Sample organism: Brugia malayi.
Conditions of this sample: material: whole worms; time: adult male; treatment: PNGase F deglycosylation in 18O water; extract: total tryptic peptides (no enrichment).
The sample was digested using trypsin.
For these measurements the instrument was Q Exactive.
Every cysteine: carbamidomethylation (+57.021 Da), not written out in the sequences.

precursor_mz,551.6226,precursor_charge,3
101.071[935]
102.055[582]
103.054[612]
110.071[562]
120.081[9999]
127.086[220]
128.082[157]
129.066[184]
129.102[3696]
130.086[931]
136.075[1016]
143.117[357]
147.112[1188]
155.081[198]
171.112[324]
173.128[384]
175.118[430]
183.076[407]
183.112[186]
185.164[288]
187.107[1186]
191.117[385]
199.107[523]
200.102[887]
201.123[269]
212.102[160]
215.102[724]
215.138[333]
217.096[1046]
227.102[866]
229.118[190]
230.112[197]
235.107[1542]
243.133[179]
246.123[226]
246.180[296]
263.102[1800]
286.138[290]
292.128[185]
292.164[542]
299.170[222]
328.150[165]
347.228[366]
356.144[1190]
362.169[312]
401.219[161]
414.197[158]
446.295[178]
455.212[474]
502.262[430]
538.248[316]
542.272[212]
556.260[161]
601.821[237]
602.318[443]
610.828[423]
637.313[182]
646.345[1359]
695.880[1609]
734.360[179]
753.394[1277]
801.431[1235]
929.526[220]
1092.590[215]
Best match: FDVAQYKPEEVTVK, probability 0.99
Mods: none | Theoretical neutral mass: 1651.8457 Da | Mass error: +0.1 ppm | Backbone bonds with an ion: 11 of 13 | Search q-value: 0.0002 | Taxon: Brugia malayi | Stretches of unproven order: P8-E10
Annotated peaks:
101.07 Imm-Q
102.06 Imm-E
120.08 Imm-F
129.10 y(1)-H2O
130.09 y(1)-NH3
136.08 Imm-Y
143.12 VA-CO internal
147.11 y(1)
171.11 VA internal
173.13 VT-CO internal
183.11 VT-H2O internal
187.11 DV-CO internal
199.11 PE-CO internal
200.10 AQ internal
201.12 VT internal
215.10 DV internal
215.14 y(4)-NH3²⁺
227.10 PE internal
229.12 EV internal
235.11 a(2)
246.18 y(2)
263.10 b(2)
286.14 DVA internal
292.13 QY internal
292.16 YK internal
299.17 VAQ internal
347.23 y(3)
356.14 PEE internal
362.17 b(3)
401.22 y(7)²⁺
414.20 DVAQ internal
446.30 y(4)
455.21 PEEV internal
556.26 PEEVT internal
601.82 y(10)-H2O²⁺
602.32 y(10)-NH3²⁺
610.83 y(10)²⁺
646.35 y(11)²⁺
695.88 y(12)²⁺
753.39 y(13)²⁺
801.43 y(7)
929.53 y(8)
1092.59 y(9)